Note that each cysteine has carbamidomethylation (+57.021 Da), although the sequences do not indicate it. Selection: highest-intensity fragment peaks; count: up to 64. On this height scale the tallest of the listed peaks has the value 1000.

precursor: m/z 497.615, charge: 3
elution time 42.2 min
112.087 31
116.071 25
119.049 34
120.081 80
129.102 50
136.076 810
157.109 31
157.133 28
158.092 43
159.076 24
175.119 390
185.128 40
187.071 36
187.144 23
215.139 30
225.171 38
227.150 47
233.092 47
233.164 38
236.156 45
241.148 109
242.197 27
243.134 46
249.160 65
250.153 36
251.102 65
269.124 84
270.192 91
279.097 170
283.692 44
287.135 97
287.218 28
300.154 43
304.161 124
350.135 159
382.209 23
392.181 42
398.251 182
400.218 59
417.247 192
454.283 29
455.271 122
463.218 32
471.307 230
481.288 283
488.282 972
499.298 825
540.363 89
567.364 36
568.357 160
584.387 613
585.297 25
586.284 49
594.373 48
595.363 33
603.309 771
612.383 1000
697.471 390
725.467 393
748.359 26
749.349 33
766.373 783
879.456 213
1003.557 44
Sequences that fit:
  RIQTLIYDALER (near certain)
Formula: C66H111N19O20 | Calculated mass: 1489.8253 Da | Bond coverage: 10 of 11 | Measured neutral mass: 1489.823 Da | Residues whose order the peaks leave open: R1-I2
Fragment ions:
- 112.087: immonium R-NH3
- 136.076: immonium Y
- 157.109: y1-H2O
- 157.133: int. AL-CO
- 158.092: y1-NH3
- 159.076: int. DA-CO
- 175.119: y1
- 185.128: int. AL
- 187.071: int. DA
- 187.144: int. TL-CO
- 215.139: int. TL
- 241.148: b4-H2O(2+)
- 242.197: a2
- 243.134: int. LE
- 250.153: b4(2+)
- 251.102: int. YD-CO
- 270.192: b2
- 279.097: int. YD
- 287.135: y2-NH3
- 300.154: int. DAL
- 304.161: y2
- 350.135: int. YDA
- 392.181: int. IYD
- 398.251: b3
- 400.218: y3-NH3
- 417.247: y3
- 463.218: int. IYDA
- 471.307: a4
- 481.288: b4-H2O
- 488.282: y4
- 499.298: b4
- 584.387: a5
- 585.297: y5-H2O
- 586.284: y5-NH3
- 594.373: b5-H2O
- 603.309: y5
- 612.383: b5
- 697.471: a6
- 725.467: b6
- 748.359: y6-H2O
- 749.349: y6-NH3
- 766.373: y6
- 879.456: y7
- 1003.557: b8

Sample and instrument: Recorded for this sample: run type: standard. Fragmentation technique: HCD. Origin: chemical peptide synthesis.